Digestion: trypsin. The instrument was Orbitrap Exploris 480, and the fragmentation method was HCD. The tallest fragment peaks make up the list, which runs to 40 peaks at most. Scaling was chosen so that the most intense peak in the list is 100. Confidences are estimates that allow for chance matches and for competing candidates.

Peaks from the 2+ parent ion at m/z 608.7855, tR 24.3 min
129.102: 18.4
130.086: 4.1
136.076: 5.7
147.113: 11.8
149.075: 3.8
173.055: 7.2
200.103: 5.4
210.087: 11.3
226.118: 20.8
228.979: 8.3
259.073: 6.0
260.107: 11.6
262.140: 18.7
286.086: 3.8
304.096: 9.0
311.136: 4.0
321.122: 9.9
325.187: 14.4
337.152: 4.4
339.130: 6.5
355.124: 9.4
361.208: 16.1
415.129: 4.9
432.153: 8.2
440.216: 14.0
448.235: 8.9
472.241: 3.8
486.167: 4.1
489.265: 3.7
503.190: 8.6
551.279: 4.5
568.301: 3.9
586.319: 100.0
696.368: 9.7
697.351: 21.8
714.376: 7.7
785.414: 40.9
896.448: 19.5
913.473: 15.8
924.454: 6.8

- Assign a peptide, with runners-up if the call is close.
  N(+0.98)GMQAQPQVDK - 0.98

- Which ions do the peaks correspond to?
  586.319 is y5, 785.414 is y7, 697.351 is y6-NH3, 226.118 is int QP, 896.448 is y8-NH3, 262.140 is y2, 129.102 is y1-H2O, 361.208 is y3, 913.473 is y8, 325.187 is int PQV, 440.216 is int PQVD, 147.113 is y1, 260.107 is int MQ, 696.368 is y6-H2O, 304.096 is b3, 448.235 is y8-H2O 2+, 503.190 is b5, 432.153 is b4, 714.376 is y6, 173.055 is b2, 200.103 is int QA, 415.129 is b4-NH3, 486.167 is b5-NH3, 130.086 is y1-NH3, 472.241 is y4-NH3, 286.086 is b3-H2O, 489.265 is y4

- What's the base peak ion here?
  That's y5 at m/z 586.319, in other words the last 5 residues (PQVDK), charge 1+.

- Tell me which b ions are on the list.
  b2, b3, b4 and b5.

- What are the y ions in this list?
  y1, y2, y3, y4, y5, y6, y7 and y8.